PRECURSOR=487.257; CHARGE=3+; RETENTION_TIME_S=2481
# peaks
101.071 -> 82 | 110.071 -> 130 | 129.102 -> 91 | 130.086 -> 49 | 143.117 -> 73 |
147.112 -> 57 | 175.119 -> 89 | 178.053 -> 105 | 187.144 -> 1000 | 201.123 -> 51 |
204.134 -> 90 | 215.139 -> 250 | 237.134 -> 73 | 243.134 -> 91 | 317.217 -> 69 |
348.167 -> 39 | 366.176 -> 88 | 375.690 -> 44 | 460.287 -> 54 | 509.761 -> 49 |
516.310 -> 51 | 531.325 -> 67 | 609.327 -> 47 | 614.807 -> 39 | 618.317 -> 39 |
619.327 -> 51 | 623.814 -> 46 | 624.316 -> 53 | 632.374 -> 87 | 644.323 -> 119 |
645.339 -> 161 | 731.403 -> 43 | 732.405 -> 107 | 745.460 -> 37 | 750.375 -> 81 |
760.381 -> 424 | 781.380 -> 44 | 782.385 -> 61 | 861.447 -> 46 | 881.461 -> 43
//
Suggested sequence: TLEVHVHPDDLGK
P(correct): 99%
Other contenders: none in contention
Modified residues: none | Chemical formula: C64H102N18O21 | Monoisotopic mass: 1458.7467 Da | Bond coverage: 6 of 12 | Observed mass: 1458.749 Da | Order taken from the database: T1-L2, E3-V6, P8-D10
Peak assignments:
y_1	147.112
y_2	204.134
y_3	317.217
y_6	644.323
y_7	781.380
b_2	215.139
y_1-18	129.102
y_1-17	130.086
a_2	187.144
VH internal	237.134
LE internal	243.134
EVH-18 internal	348.167
EVH internal	366.176
H immonium	110.071

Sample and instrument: The sample is from Amycolatopsis mediterranei S699. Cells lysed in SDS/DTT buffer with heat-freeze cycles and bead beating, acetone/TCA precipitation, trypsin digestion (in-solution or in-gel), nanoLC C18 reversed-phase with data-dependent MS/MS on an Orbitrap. Experimental condition: material: cells. Protease: trypsin. MS used: Q Exactive.